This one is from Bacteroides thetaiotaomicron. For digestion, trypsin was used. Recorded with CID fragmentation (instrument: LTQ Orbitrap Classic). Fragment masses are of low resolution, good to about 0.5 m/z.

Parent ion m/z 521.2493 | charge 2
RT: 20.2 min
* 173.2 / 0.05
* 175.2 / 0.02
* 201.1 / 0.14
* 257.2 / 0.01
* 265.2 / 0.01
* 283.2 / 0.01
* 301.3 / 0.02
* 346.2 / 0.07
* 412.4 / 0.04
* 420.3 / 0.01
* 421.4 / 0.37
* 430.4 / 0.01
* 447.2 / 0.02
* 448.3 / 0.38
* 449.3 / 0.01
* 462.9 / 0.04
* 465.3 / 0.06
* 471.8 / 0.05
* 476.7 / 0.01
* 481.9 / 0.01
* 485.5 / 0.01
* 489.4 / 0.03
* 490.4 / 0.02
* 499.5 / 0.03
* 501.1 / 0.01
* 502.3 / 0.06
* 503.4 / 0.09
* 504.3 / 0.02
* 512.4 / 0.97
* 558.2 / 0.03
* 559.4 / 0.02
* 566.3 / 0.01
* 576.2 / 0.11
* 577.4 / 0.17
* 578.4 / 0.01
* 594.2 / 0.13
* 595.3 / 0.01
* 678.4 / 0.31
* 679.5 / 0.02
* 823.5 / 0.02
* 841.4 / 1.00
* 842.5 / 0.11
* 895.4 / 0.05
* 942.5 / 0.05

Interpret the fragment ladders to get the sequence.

Precursor (2+) at m/z 521.2493: neutral mass 1040.484 Da.

Start at 19.018 (water plus a proton) and follow the y series from the C-terminus:
y 448.3: +429.3 = an open gap
y 577.4: +129.1 = E
y 678.4: +101.0 = T
y 841.4: +163.0 = Y
y 942.5: +101.1 = T
Remaining mass between the last y ion and MH+: 99.0 = V

b series | from N-terminus | start H+ (1.007):
b2 201.1: +200.1 = maybe A + E, or C + P, or L/I + S, or T + V; order not shown
b4 465.3: +264.2 = maybe T + Y; order not shown
b5 594.2: +128.9 = E
b 895.4: +301.2 = maybe D + W; order not shown
From: last b ion; to: whole peptide (MH+ - H2O); difference: 128.1 = K/Q

Putting the steps together: VTYTE<gap 301.2>(K/Q). This is not a full sequence.

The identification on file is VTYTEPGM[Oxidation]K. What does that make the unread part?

The gap of 301.2 is PGM[Oxidation], calculated 301.110.
Whole peptide: calculated 1040.485 Da, measured 1040.484.

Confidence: 0.90
Also possible: VTYTEP[Oxidation]GMK 0.10
Peaks accounted for (best match): 173.2: a(2); 201.1: b(2); 346.2: b(3)-18; 412.4: y(7)-18^2; 421.4: y(7)^2; 447.2: b(4)-18; 448.3: y(4); 449.3: y(4) iso1; 462.9: y(8)-18^2; 465.3: b(4); 471.8: y(8)^2; 512.4: p-18^2; 576.2: b(5)-18; 577.4: y(5); 578.4: y(5) iso1; 594.2: b(5); 595.3: b(5) iso1; 678.4: y(6); 679.5: y(6) iso1; 823.5: y(7)-18; 841.4: y(7); 842.5: y(7) iso1; 895.4: b(8); 942.5: y(8)